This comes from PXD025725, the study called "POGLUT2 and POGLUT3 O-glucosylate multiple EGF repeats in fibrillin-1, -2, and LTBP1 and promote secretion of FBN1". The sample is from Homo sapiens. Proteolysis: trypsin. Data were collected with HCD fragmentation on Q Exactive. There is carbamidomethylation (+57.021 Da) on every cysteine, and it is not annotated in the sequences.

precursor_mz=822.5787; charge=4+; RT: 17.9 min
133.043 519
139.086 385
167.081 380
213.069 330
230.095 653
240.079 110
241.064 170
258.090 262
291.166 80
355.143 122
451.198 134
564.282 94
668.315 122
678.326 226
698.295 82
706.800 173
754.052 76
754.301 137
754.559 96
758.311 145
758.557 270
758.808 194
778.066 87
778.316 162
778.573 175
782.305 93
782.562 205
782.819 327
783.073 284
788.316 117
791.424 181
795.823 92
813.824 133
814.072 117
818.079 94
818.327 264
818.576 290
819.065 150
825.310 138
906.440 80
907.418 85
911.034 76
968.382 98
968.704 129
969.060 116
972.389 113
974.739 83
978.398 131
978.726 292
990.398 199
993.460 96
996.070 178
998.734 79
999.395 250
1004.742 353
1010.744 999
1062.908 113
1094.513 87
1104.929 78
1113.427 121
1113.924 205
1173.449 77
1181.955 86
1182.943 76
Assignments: a1 (133.043), a2 (230.095), b2-18 (240.079), b2 (258.090), y3 (291.166), b3 (355.143), y4 (451.198), y5 (564.282), int PGFTQH (668.315), y6 (678.326), y26^4 (758.311), y26^4 M+1 (758.557), y26^4 M+2 (758.808), y20^3 (788.316), y7 (791.424), parent-18^4 (818.079), parent-17^4 (818.327), parent-17^4 M+1 (818.576), y14^2 (825.310), y8 (906.440), y25^3 (978.398), y25^3 M+1 (978.726), y9 (993.460), y26^3 (1010.744), y18^2 (1062.908), y10 (1094.513), y19-17^2 (1104.929), y19^2 (1113.427), y19^2 M+1 (1113.924), y20-17^2 (1173.449), y20^2 (1181.955), b20-17^2 (1182.943)
Top hit: CPPGFTQHHTSCIDNNECTSDINLCGSK with a calcium ion in place of two protons (+37.947 Da) (unlocalised) 0.90